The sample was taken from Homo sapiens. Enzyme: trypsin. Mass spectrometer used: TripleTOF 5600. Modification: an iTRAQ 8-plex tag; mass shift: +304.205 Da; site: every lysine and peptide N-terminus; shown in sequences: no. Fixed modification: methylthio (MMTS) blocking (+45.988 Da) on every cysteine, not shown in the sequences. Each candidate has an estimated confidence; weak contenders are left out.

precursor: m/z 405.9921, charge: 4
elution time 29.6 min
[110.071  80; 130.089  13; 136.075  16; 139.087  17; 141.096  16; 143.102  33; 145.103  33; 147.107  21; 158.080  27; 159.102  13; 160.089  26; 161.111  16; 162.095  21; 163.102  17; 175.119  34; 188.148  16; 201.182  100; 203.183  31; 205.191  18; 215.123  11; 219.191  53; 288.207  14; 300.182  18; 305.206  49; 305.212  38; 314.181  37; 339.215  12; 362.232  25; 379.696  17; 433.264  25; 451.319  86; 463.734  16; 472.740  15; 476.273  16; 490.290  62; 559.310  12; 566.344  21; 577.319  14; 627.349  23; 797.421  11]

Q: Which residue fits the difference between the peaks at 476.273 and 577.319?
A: gap=101.046; residue=threonine (T); residue mass=101.048

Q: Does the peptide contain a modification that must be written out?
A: No modification to report.

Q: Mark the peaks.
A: 451.32 [y_1], 362.23 [b_1], 476.27 [b_2], 577.32 [b_3], 472.74 [b_6^2], 559.31 [b_3-18], 797.42 [b_5-18], 463.73 [b_6-18^2], 110.07 [immonium H], 305.21 [whole tag]

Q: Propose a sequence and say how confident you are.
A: GNTHTEILK, 0.98